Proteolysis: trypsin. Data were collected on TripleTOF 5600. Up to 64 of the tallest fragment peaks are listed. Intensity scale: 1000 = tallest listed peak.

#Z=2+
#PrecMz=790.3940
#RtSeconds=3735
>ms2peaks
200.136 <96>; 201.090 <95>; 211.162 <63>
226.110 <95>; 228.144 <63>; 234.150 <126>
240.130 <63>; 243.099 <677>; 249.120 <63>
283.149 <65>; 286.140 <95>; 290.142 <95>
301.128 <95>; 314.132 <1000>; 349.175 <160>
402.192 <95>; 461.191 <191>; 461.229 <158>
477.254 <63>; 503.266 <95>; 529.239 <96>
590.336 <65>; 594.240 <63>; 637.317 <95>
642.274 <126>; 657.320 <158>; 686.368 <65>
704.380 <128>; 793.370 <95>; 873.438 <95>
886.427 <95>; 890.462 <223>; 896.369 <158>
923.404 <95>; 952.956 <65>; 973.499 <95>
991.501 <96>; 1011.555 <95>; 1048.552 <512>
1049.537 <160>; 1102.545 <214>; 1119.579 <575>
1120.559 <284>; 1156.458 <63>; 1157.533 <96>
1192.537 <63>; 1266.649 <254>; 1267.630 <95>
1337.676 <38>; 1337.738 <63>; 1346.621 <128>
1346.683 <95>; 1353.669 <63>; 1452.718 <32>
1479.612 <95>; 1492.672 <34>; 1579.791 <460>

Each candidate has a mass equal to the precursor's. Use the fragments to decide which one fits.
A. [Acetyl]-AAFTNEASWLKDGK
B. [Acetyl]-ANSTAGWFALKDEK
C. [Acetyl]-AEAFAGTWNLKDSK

The answer is C, [Acetyl]-AEAFAGTWNLKDSK.

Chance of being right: 99%
Fragment assignments: 234.15 y2, 349.18 y3, 704.38 y6, 890.46 y7, 991.50 y8, 1048.55 y9, 1119.58 y10, 1266.65 y11, 1337.68 y12, 243.10 b2, 314.13 b3, 1346.62 b12, 873.44 y7-NH3, 973.50 y8-H2O, 1102.55 y10-NH3, 286.14 a3, 301.13 internal WN